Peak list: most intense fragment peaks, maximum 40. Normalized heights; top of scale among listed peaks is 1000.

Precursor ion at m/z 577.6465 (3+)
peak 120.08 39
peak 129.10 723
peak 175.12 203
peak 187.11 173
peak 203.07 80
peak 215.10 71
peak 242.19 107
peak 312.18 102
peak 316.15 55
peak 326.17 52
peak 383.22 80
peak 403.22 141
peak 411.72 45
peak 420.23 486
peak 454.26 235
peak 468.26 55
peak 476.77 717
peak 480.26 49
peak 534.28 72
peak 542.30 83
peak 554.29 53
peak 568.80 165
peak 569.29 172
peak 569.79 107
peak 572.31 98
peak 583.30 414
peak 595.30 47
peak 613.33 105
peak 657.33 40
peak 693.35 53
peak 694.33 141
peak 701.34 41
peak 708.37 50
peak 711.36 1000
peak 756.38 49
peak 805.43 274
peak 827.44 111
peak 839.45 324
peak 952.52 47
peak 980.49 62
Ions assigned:
- 120.08: F immonium
- 129.10: y1-H2O
- 187.11: a2
- 215.10: b2
- 403.22: y6++
- 480.26: y3
- 542.30: b6
- 595.30: y4
- 657.33: b7
- 708.37: y5
- 805.43: y6
- 827.44: b9
Peptide call: DVAAGKDVAVPLDWFK (0.99)
Theoretical neutral mass: 1729.9039 Da
Precursor error: +7.9 ppm
Cleavages seen: 8 of 15
Protein: YcaO domain-containing protein (C3Y92_13640, A0A4P6HLY3)
Observed mass: 1729.918 Da

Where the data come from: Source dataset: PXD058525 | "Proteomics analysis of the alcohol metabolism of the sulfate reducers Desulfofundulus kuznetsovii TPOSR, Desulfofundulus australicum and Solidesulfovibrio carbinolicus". Digestion: trypsin. These are HCD spectra acquired on Orbitrap Exploris 480.